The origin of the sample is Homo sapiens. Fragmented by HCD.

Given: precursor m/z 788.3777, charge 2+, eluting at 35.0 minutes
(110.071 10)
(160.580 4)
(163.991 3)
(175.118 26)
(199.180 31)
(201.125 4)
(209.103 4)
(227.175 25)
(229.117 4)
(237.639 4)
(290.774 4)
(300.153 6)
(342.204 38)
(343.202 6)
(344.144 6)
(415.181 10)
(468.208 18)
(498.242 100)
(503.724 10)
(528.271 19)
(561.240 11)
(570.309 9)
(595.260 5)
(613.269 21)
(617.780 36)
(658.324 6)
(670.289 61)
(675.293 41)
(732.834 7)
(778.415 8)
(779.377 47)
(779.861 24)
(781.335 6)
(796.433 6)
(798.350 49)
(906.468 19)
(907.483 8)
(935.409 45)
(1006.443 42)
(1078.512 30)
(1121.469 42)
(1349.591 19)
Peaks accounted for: 175.12 y1+; 498.24 y4+; 613.27 y5+; 670.29 y6+; 798.35 y7+; 935.41 y8+; 468.21 y8++; 1006.44 y9+; 503.72 y9++; 1121.47 y10+; 561.24 y10++; 617.78 y11++; 1349.59 y12+; 675.29 y12++; 227.18 b2+; 342.20 b3+; 570.31 b5+; 778.42 b7+; 906.47 b8+; 1078.51 b10+; 595.26 y5-H2O+; 199.18 a2+; 779.38 parent-H2O++; 779.86 parent-NH3++; 201.13 int ID-CO; 209.10 int AH; 229.12 int ID; 300.15 int LDA; 344.14 int DLD; 415.18 int DLDA; 110.07 H immonium
Peptide: IIDLDAHQGN(deam)GHER [confident, 99%]
Mods: deamidation on N10 | Share of listed intensity explained: 92% | Bond coverage: 10 of 13